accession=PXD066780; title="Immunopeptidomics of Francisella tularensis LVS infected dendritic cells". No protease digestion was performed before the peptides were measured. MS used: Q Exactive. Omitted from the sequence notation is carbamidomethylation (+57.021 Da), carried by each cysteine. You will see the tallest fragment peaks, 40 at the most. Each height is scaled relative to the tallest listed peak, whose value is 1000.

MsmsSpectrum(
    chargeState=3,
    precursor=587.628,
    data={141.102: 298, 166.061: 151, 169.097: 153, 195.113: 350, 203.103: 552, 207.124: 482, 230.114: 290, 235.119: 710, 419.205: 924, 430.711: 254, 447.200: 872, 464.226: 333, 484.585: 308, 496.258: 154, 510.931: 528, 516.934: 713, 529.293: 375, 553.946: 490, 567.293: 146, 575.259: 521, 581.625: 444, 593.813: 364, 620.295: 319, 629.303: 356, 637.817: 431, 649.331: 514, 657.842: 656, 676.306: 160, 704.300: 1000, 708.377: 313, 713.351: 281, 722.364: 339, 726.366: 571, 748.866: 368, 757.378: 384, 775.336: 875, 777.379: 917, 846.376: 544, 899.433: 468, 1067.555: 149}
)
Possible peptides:
1. (pyro)-QTPHQEAAPRASKGAQT, 99%
Matched intensity: 71% | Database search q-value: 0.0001 | Source protein: Anion exchange protein 2 (Slc4a2, P13808) | Species: Mus musculus | Precursor neutral mass: 1759.862 Da | Stretches of unproven order: Q1-T2, P9-S12, K13-A15, Q16-T17
Annotation: 704.300 b6; 419.205 a4; 775.336 b7; 447.200 b4; 516.934 y15+++; 235.119 PH internal; 657.842 y13++; 726.366 y14++; 846.376 b8; 575.259 b5; 649.331 y13-NH3++; 207.124 PH-CO internal; 581.625 p-H2O+++; 757.378 b15++; 529.293 y11++; 748.866 b15-NH3++; 593.813 y12++; 629.303 b12++; 464.226 TPHQ internal; 620.295 b12-H2O++; 484.585 y14+++; 141.102 AP-CO internal; 230.114 y2-H2O; 713.351 b14-NH3++; 676.306 a6; 169.097 AP internal